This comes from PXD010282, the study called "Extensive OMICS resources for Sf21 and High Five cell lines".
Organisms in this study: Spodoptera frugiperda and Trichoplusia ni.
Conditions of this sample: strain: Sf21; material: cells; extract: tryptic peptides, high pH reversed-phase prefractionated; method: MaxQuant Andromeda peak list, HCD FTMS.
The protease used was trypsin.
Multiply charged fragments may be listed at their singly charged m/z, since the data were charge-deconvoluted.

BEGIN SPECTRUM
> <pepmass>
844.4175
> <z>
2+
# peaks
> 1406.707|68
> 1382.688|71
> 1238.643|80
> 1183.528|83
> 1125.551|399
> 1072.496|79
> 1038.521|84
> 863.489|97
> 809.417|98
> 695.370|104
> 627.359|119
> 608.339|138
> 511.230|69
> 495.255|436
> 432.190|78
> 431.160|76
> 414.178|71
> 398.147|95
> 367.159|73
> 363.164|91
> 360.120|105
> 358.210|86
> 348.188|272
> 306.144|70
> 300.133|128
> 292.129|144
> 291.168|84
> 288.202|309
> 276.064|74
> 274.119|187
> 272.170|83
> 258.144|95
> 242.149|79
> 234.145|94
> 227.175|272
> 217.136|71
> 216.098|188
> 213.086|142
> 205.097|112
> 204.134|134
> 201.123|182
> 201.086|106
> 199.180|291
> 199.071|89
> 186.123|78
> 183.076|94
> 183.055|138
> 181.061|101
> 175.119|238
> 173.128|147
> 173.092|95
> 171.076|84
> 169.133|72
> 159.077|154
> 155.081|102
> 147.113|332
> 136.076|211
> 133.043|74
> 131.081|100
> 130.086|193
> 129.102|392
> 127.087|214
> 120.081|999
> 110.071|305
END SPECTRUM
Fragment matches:
  147.11 y1
  204.13 y2
  291.17 y3
  348.19 y4
  495.26 y5
  608.34 y6
  695.37 y7
  809.42 y8
  1038.52 y10
  1125.55 y11
  1238.64 y12
  1382.69 y14
  159.08 b2
  306.14 b3
  363.16 b4
  129.10 y1-H2O
  130.09 y1-NH3
  186.12 y2-H2O
  432.19 b5-H2O
  131.08 a2
  258.14 internal-GSI
  274.12 internal-FGS-H2O
  292.13 internal-FGS
  120.08 Imm-F
Ranking:
- SAFGSISTQNSIFGSGK | confident
Modified residues: none
Theoretical neutral mass: 1686.8213 Da
Explained intensity: 48%
Bonds covered: 14 of 16
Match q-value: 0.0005
Neutral mass: 1686.820 Da
Termini: one end was not made by the enzyme